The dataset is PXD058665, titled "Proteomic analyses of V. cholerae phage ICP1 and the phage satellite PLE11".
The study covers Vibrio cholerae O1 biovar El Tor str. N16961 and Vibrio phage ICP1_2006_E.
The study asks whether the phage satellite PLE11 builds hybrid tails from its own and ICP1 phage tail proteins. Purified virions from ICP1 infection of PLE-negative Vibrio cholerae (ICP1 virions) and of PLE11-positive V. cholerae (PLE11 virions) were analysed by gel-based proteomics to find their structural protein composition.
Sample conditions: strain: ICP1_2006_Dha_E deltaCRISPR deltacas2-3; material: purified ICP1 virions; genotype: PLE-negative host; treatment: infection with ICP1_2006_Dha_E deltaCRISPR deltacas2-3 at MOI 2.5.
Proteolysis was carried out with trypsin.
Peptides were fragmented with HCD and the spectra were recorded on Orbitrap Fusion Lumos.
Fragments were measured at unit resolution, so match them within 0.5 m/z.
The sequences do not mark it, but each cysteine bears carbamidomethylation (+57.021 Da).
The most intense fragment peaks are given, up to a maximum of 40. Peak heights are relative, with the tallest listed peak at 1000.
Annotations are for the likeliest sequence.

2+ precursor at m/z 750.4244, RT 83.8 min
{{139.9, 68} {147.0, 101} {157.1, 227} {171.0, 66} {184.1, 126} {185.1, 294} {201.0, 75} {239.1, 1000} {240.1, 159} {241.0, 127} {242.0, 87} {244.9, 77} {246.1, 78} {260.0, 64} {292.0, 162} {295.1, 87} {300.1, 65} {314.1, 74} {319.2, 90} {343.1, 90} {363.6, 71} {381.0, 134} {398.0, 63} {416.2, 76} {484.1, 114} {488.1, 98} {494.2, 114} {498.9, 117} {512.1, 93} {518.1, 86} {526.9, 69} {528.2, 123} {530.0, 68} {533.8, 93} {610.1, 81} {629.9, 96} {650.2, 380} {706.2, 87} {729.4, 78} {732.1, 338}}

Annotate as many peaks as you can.
147.0 is y1, 246.1 is y2, 488.1 is y4, 729.4 is y7, 185.1 is b2, 157.1 is a2, 398.0 is a5

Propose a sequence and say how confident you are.
ALIGAEDTVAAELVK
Match probability: 0.99

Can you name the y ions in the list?
y1, y2, y4 and y7.

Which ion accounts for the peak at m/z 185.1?
It is b2 at m/z 185.1: the first 2 residues (AL), charge 1+.

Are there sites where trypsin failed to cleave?
None present.